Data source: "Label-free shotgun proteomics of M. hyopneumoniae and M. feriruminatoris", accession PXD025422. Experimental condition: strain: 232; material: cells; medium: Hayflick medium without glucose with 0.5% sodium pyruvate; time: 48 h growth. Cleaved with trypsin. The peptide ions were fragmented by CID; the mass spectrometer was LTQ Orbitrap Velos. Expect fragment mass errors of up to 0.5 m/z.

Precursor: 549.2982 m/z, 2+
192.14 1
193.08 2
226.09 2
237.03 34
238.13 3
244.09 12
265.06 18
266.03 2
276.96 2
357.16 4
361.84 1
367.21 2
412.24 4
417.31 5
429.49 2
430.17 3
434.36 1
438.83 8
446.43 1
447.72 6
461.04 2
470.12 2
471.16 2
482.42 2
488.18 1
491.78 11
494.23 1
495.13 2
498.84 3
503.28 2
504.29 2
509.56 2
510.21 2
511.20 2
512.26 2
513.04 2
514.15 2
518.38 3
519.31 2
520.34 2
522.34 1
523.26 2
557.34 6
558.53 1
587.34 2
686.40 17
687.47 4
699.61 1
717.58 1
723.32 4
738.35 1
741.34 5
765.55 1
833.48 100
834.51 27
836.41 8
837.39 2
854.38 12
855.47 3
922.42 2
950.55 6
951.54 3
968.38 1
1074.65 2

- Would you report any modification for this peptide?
  Negative.

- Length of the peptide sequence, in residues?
  9 amino acid residues.

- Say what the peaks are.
  y2 +PK (244.09); y3 +I (357.16); y5 +SL (557.34); y6 +E (686.40); y7 +F (833.48); y7^2 (417.31); y8^2 +Y (498.84); b2 +TY (265.06); b3 +F (412.24); b6 +ESL (741.34); b7 +I (854.38); y2-H2O (226.09); b6-H2O (723.32); b7-H2O (836.41); a2 (237.03); y5 13C (558.53); y6 13C (687.47); y7 13C (834.51); b7-H2O 13C (837.39); b7 13C (855.47)

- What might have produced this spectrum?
    TYFESLIPK (prob. 0.99)

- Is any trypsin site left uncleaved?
  Zero missed sites.